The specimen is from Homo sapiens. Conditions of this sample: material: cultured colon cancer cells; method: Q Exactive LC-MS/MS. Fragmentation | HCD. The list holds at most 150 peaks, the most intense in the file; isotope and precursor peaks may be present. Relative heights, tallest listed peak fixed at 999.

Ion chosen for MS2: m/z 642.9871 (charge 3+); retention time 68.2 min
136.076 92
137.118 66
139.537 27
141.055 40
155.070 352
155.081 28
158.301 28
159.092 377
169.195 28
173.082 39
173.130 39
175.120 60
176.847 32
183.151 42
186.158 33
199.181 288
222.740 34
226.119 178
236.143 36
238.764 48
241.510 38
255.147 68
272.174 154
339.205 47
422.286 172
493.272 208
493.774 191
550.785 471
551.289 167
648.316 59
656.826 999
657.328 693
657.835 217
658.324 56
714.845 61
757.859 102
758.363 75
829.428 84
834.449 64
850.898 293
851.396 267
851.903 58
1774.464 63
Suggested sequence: LLWSDPDDRGGWGISPR (confidence 99%)
Modified residues: none; Formula: C86H127N25O26; Calculated mass: 1925.9384 Da; Observed mass: 1925.939 Da; Stretches of unproven order: S4-D5, P6-D7, G10-S15
Annotation:
175.12 → y1
272.17 → y2
829.43 → y8
493.27 → y9^2
550.79 → y10^2
656.83 → y12^2
757.86 → y14^2
850.90 → y15^2
255.15 → y2-NH3
648.32 → y12-NH3^2
199.18 → a2
159.09 → immonium W
493.77 → y9^2 13C
551.29 → y10^2 13C
657.33 → y12^2 13C
657.84 → y12^2 13C2
758.36 → y14^2 13C
851.40 → y15^2 13C
851.90 → y15^2 13C2